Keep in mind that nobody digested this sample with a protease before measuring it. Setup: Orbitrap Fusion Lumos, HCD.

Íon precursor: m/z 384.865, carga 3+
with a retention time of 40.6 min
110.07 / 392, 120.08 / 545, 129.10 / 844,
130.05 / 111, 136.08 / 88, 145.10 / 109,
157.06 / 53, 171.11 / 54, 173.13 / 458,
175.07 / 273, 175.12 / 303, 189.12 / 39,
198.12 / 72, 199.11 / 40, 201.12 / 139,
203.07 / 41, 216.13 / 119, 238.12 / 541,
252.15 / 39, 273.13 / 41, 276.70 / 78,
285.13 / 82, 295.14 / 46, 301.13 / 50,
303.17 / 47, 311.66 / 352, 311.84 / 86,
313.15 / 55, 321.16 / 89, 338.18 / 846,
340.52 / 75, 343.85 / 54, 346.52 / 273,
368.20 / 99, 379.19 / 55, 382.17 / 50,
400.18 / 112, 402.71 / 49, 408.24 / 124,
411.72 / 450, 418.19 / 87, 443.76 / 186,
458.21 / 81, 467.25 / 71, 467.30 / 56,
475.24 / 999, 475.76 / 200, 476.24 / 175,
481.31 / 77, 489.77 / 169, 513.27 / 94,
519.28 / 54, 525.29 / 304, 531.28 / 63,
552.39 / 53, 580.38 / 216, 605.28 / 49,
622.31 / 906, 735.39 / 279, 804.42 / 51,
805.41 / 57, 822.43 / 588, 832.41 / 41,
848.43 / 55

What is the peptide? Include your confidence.
DSKSLFHYR, probability 99%

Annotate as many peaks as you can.
y3 475.24
y4 622.31
y2 338.18
y6 822.43
immonium F 120.08
y3 2+ 238.12
int. SL-CO 173.13
y6 2+ 411.72
immonium H 110.07
y4 2+ 311.66
y1 175.12
y5 735.39
a2 175.07
y8 3+ 346.52
y7 2+ 475.76
int. SL 201.12
int. SK 216.13
b4-H2O 400.18
y5 2+ 368.20
b5-H2O 513.27
y2-NH3 321.16
immonium Y 136.08
b4 418.19
int. FH 285.13
y3-NH3 458.21
int. SK-H2O 198.12
y7-NH3 2+ 467.25
b5 531.28
y6-NH3 805.41
b3-H2O 313.15
p-NH3 3+ 379.19
y8 2+ 519.28
y6-H2O 804.42
int. HY 301.13
y6-H2O 2+ 402.71
y4-NH3 605.28
a3 303.17
int. HY-CO 273.13
b2 203.07